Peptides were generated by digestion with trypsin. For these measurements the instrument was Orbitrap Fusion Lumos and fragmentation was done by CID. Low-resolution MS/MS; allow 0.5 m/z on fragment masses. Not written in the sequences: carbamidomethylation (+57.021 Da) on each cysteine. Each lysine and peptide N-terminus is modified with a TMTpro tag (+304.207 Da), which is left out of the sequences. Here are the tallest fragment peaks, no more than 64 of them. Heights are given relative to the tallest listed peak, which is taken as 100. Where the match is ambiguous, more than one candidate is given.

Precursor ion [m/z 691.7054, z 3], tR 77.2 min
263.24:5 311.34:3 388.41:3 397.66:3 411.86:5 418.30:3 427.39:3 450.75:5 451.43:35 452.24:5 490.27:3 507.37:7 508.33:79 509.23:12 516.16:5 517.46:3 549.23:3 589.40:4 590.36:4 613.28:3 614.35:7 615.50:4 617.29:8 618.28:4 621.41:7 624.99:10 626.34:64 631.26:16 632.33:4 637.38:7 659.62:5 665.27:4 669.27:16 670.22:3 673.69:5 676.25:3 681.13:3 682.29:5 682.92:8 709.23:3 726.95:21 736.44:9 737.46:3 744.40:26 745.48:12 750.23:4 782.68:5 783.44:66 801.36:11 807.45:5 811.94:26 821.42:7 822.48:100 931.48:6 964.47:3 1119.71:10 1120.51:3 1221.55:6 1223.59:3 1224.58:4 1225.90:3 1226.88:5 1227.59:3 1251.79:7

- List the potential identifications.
  PM(ox)CIPPSYADLGK [0.95]

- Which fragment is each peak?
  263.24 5 ?
311.34 3 ?
388.41 3 ?
397.66 3 ?
411.86 5 ?
418.30 3 ?
427.39 3 ?
450.75 5 ?
451.43 35 y1+
452.24 5 y1+ 13C
490.27 3 ?
507.37 7 ?
508.33 79 y2+
509.23 12 y2+ 13C
516.16 5 ?
517.46 3 ?
549.23 3 b2+
589.40 4 ?
590.36 4 ?
613.28 3 ?
614.35 7 ?
615.50 4 ?
617.29 8 y9-H2O++
618.28 4 ?
621.41 7 y3+
624.99 10 b8-H2O++
626.34 64 y9++
631.26 16 ?
632.33 4 ?
637.38 7 ?
659.62 5 ?
665.27 4 ?
669.27 16 b9++
670.22 3 ?
673.69 5 ?
676.25 3 ?
681.13 3 ?
682.29 5 ?
682.92 8 y10++
709.23 3 ?
726.95 21 b10++
736.44 9 y4+
737.46 3 y4+ 13C
744.40 26 ?
745.48 12 ?
750.23 4 ?
782.68 5 ?
783.44 66 b11++
801.36 11 ?
807.45 5 y5+
811.94 26 b12++
821.42 7 ?
822.48 100 b4+
931.48 6 ?
964.47 3 ?
1119.71 10 ?
1120.51 3 ?
1221.55 6 ?
1223.59 3 ?
1224.58 4 ?
1225.90 3 ?
1226.88 5 ?
1227.59 3 ?
1251.79 7 y9+